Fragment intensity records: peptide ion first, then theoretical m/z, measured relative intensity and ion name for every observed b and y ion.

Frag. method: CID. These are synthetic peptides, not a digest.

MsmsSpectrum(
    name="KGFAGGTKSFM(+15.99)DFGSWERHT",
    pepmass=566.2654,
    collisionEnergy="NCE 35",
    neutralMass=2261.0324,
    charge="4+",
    peak_list=[
    (207.1164,465,"y3++"),
    (257.1244,116,"y2+"),
    (333.1921,116,"b3+"),
    (364.6774,465,"y5++"),
    (376.8551,116,"b11+++"),
    (404.2292,349,"b4+"),
    (408.1934,698,"y6++"),
    (413.2256,581,"y3+"),
    (427.8488,233,"y10+++"),
    (436.7041,581,"y7++"),
    (461.2507,116,"b5+"),
    (476.8716,233,"y11+++"),
    (483.2273,349,"b14+++"),
    (491.2613,349,"b10++"),
    (505.8822,814,"y12+++"),
    (510.2383,3952,"y8++"),
    (512.2380,349,"b15+++"),
    (518.2722,349,"b6+"),
    (542.2681,1976,"y4+"),
    (548.5806,698,"y13+++"),
    (582.2631,465,"y14+++"),
    (601.2703,465,"y15+++"),
    (617.2786,116,"b17+++"),
    (619.3198,581,"b7+"),
    (620.2774,581,"y16+++"),
    (622.2924,5463,"b12++"),
    (641.2695,814,"y10++"),
    (643.9565,581,"y17+++"),
    (669.3124,1279,"b18+++"),
    (692.9792,1744,"y18+++"),
    (695.8267,465,"b13++"),
    (711.9864,9999,"y19+++"),
    (714.8037,3603,"y11++"),
    (724.3373,698,"b14++"),
    (728.3475,1163,"y5+"),
    (747.4148,698,"b8+"),
    (758.3197,2093,"y12++"),
    (767.8534,698,"b15++"),
    (815.3795,465,"y6+"),
    (822.3672,233,"y13++"),
    (872.4009,1047,"y7+"),
    (901.4017,116,"y15++"),
    (925.4143,465,"b17++"),
    (929.9125,581,"y16++"),
    (965.4310,465,"y17++"),
    (1003.4649,116,"b18++")
]
)

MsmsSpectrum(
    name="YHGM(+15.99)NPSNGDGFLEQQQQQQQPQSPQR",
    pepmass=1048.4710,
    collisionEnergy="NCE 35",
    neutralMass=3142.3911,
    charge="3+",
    peak_list=[
    (400.2303,1300,"y3+"),
    (487.2623,1000,"y4+"),
    (612.8076,100,"y10++"),
    (615.3209,200,"y5+"),
    (619.2293,400,"b5+"),
    (676.8369,300,"y11++"),
    (712.3737,9999,"y6+"),
    (740.8662,200,"y12++"),
    (803.3141,200,"b7+"),
    (804.8955,500,"y13++"),
    (832.3439,200,"b15++"),
    (840.4323,2199,"y7+"),
    (869.4168,400,"y14++"),
    (896.3732,300,"b16++"),
    (917.3571,600,"b8+"),
    (925.9588,500,"y15++"),
    (960.4025,500,"b17++"),
    (968.4908,1200,"y8+"),
    (974.3785,300,"b9+"),
    (1024.4318,900,"b18++"),
    (1028.0038,900,"y17++"),
    (1088.4611,900,"b19++"),
    (1089.4054,900,"b10+"),
    (1096.5494,1100,"y9+"),
    (1114.0280,600,"y19++"),
    (1146.4269,100,"b11+"),
    (1152.4904,1999,"b20++"),
    (1171.0494,300,"y20++"),
    (1216.5197,8700,"b21++"),
    (1224.6080,600,"y10+"),
    (1263.0918,900,"y22++"),
    (1265.0460,200,"b22++"),
    (1293.4954,400,"b12+"),
    (1320.1133,400,"y23++"),
    (1329.0753,1800,"b23++"),
    (1352.6665,500,"y11+"),
    (1372.5913,2199,"b24++"),
    (1406.5793,600,"b13+"),
    (1422.1417,200,"y25++"),
    (1480.7251,200,"y12+"),
    (1485.1470,700,"b26++"),
    (1535.6219,800,"b14+"),
    (1663.6805,300,"b15+"),
    (1791.7391,200,"b16+"),
    (1919.7977,200,"b17+")
]
)

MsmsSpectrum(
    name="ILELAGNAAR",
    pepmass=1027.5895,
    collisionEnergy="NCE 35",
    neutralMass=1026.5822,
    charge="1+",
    peak_list=[
    (317.1932,200,"y3+"),
    (356.2180,700,"b3+"),
    (431.2361,200,"y4+"),
    (469.3021,300,"b4+"),
    (488.2576,500,"y5+"),
    (540.3392,300,"b5+"),
    (559.2947,600,"y6+"),
    (597.3607,200,"b6+"),
    (672.3787,9999,"y7+"),
    (711.4036,300,"b7+"),
    (782.4407,1100,"b8+"),
    (801.4213,700,"y8+"),
    (853.4778,300,"b9+"),
    (914.5054,500,"y9+")
]
)

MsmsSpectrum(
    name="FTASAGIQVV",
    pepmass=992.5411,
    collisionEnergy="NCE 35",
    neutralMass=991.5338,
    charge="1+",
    peak_list=[
    (345.2133,200,"y3+"),
    (458.2973,400,"y4+"),
    (478.2296,200,"b5+"),
    (515.3188,400,"y5+"),
    (535.2511,300,"b6+"),
    (586.3559,1000,"y6+"),
    (648.3351,2099,"b7+"),
    (673.3879,800,"y7+"),
    (744.4250,900,"y8+"),
    (776.3937,2900,"b8+"),
    (875.4622,9999,"b9+")
]
)

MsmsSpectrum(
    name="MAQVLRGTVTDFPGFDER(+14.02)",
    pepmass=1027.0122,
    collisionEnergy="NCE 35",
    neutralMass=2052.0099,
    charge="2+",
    peak_list=[
    (318.1772,1200,"y2+"),
    (586.8082,500,"b11++"),
    (637.2940,400,"y5+"),
    (660.3425,300,"b12++"),
    (699.3970,400,"b6+"),
    (734.3468,600,"y6+"),
    (857.4662,100,"b8+"),
    (861.9441,100,"y15++"),
    (881.4152,7201,"y7+"),
    (956.5346,300,"b9+"),
    (961.4919,200,"y17++"),
    (996.4421,400,"y8+"),
    (1097.4899,200,"y9+"),
    (1172.6093,9999,"b11+"),
    (1196.5582,100,"y10+"),
    (1319.6776,1100,"b12+"),
    (1354.6273,600,"y12+"),
    (1620.8203,100,"b15+"),
    (1735.8472,3200,"b16+"),
    (1864.8898,600,"b17+")
]
)

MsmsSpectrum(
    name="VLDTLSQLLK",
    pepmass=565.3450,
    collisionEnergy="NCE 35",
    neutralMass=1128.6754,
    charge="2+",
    peak_list=[
    (213.1598,2300,"b2+"),
    (260.1969,600,"y2+"),
    (328.1867,1200,"b3+"),
    (373.2809,700,"y3+"),
    (429.2344,1200,"b4+"),
    (459.2687,200,"y8++"),
    (501.3395,900,"y4+"),
    (515.8108,500,"y9++"),
    (542.3184,2900,"b5+"),
    (588.3715,5400,"y5+"),
    (629.3505,400,"b6+"),
    (701.4556,1800,"y6+"),
    (757.4091,300,"b7+"),
    (802.5033,2099,"y7+"),
    (870.4931,700,"b8+"),
    (917.5302,9999,"y8+"),
    (983.5771,1600,"b9+"),
    (1030.6143,500,"y9+")
]
)